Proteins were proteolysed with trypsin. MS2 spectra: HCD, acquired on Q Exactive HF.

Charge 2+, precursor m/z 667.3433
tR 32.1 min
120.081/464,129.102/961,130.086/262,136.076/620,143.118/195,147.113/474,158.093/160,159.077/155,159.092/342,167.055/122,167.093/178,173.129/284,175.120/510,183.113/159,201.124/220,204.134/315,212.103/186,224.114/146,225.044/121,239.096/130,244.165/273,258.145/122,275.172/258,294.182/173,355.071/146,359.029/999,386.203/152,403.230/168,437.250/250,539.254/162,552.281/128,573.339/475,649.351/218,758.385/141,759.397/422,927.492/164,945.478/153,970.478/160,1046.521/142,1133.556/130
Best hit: LSSTWE(+57.02)GIQAGK [likely]
Observed mass: 1332.672 Da
Peak assignments:
- y1-H2O, 129.102
- y1-NH3, 130.086
- y1, 147.113
- immonium W, 159.092
- a2, 173.129
- b2-H2O, 183.113
- b2, 201.124
- y2, 204.134
- y3-NH3, 258.145
- y3, 275.172
- y4-NH3, 386.203
- y4, 403.230
- y6, 573.339
- y7, 759.397
- y8, 945.478
- y9, 1046.521
- y10, 1133.556